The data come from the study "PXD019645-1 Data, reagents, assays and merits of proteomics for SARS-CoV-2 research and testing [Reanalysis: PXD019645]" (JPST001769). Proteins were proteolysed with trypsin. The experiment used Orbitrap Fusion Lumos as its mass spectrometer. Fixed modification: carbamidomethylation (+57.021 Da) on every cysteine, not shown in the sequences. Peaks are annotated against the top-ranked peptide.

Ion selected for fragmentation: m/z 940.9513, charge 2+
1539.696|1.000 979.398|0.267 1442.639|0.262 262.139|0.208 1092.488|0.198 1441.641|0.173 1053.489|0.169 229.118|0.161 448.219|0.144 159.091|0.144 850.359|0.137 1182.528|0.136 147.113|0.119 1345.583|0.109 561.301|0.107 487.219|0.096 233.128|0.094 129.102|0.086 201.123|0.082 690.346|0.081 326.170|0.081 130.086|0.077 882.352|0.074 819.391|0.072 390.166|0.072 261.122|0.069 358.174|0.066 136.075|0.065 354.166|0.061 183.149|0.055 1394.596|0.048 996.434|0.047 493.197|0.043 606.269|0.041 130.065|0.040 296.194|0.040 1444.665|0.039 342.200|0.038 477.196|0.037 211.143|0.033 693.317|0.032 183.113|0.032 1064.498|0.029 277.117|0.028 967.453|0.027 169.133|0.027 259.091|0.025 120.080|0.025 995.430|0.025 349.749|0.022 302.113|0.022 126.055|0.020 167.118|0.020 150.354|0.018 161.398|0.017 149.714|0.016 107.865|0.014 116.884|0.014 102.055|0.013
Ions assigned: 1539.70 y(12), 1442.64 y(11), 262.14 y(2), 1053.49 y(8), 229.12 b(2), 448.22 y(3), 159.09 Imm-W, 1182.53 y(9), 147.11 y(1), 1345.58 y(10), 561.30 y(4), 487.22 internal PPYE, 233.13 internal PY-28, 129.10 y(1)-18, 201.12 a(2), 690.35 y(5), 326.17 internal DLP, 130.09 y(1)-17, 819.39 y(6), 390.17 internal PYE, 261.12 internal PY, 358.17 internal PPY, 136.08 Imm-Y, 183.15 internal LP-28, 342.20 b(3), 477.20 internal PYES, 211.14 internal LP, 277.12 internal FE, 259.09 internal EE, 120.08 Imm-F, 302.11 internal WD, 102.06 Imm-E
Call: LDLPPYESFEELWDK (prob. 99%)
Elemental formula: C89H125N17O28 | Monoisotopic mass: 1879.8880 Da | Mass error: +0.0 ppm | Bonds covered: 12 of 14 | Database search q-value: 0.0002 | Measured neutral mass: 1879.888 Da